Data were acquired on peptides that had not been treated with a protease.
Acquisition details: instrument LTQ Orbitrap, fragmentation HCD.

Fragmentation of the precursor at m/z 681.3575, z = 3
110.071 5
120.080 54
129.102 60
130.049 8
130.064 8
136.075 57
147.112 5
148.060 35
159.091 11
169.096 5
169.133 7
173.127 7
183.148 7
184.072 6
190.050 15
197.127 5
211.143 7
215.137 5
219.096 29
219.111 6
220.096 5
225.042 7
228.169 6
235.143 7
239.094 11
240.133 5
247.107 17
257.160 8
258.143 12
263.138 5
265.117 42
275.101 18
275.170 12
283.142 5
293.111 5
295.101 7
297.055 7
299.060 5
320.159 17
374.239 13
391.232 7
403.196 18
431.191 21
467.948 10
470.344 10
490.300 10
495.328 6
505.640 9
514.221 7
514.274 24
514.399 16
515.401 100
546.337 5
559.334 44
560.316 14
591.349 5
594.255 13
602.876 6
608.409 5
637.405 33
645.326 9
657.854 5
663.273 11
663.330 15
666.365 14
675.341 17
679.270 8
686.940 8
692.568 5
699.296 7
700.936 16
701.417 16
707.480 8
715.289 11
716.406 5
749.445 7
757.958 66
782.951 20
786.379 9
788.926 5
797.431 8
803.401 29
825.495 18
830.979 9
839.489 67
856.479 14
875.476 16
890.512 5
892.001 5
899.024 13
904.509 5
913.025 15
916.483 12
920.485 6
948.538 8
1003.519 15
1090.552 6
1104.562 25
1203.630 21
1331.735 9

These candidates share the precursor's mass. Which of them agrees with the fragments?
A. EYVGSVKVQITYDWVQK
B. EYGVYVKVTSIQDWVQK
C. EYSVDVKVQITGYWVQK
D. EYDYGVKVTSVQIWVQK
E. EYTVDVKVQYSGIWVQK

Answer B: EYGVYVKVTSIQDWVQK. How many b and y ions match? 8 for A, 15 for B, 7 for C, 6 for D and 6 for E.

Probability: 99%
Identified fragments: y(1)-H2O at 129.10; imm. Y at 136.08; a(2) at 265.12; y(6) at 803.40; y(9) at 1104.56; y(10) at 1203.63; b(4)-H2O at 431.19; b(2)-H2O at 275.10; internal-YGV at 320.16; y(5) at 675.34; y(15)^2 at 875.48; y(8) at 1003.52; y(4) at 560.32; y(11)^2 at 666.37; b(5)-H2O at 594.26; y(3) at 374.24; y(7) at 916.48; y(2)-NH3 at 258.14; y(2) at 275.17; imm. W at 159.09; internal-VYVK at 490.30; y(6)-NH3 at 786.38; y(11) at 1331.74; y(13)^2 at 797.43; y(2)-H2O at 257.16; internal-YVK at 391.23; b(8)-H2O at 920.49; y(1) at 147.11; b(2) at 293.11; y(11)-NH3^2 at 657.85